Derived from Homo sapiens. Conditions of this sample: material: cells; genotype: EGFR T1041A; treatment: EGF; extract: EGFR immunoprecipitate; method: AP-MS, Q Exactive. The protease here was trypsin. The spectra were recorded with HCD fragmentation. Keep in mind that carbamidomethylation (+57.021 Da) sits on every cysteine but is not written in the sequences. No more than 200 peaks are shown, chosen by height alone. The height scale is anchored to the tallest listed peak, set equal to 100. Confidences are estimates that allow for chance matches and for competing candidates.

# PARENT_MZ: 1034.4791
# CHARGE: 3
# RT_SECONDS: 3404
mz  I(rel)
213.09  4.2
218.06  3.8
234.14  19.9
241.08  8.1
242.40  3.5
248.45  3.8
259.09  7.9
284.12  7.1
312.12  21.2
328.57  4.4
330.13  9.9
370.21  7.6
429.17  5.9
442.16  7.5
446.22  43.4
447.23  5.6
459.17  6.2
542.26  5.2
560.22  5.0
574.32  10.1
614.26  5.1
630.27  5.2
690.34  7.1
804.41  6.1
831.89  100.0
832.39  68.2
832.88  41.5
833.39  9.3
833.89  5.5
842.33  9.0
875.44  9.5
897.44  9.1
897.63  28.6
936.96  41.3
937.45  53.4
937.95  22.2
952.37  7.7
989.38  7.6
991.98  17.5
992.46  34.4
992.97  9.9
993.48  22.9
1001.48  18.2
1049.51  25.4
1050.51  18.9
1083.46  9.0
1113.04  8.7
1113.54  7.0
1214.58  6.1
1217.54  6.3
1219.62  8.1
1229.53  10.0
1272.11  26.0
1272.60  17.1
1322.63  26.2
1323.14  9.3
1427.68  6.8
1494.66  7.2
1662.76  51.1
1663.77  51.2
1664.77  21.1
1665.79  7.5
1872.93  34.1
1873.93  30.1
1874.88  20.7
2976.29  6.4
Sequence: EAEETNGGAQIQ[Deamidated]PLPADCGISSATEKPDSK - 40%; alternatively EAEETN[Deamidated]GGAQIQPLPADCGISSATEKPDSK - 40%; alternatively EAEETNGGAQ[Deamidated]IQPLPADCGISSATEKPDSK - 10%
The doubt is over which residue is modified.
Species: Homo sapiens
Identified fragments, assuming the first: 213.09: internal PD; 218.06: internal CG; 234.14: y2; 241.08: internal EE-H2O; 259.09: internal EE; 284.12: internal PAD; 312.12: b3-H2O; 330.13: b3; 370.21: internal GAQI; 446.22: y4; 447.23: y4 iso1; 459.17: b4; 560.22: b5; 574.32: y5; 614.26: internal PADCGI; 690.34: y13^2; 804.41: y7; 831.89: y16^2; 832.39: y16^2 iso1; 832.88: y16^2 iso2; 833.39: y16^2 iso3; 842.33: b9-NH3; 875.44: y8; 936.96: y18^2; 992.46: y19-H2O^2; 1001.48: y19^2; 1049.51: y10; 1050.51: y10 iso1; 1083.46: b11-NH3; 1113.04: y21-H2O^2; 1113.54: y21-H2O^2 iso1; 1214.58: y24^2; 1219.62: y12; 1229.53: b12; 1494.66: y14; 1662.76: y16; 1663.77: y16 iso1; 1664.77: y16 iso2; 1872.93: y18; 1873.93: y18 iso1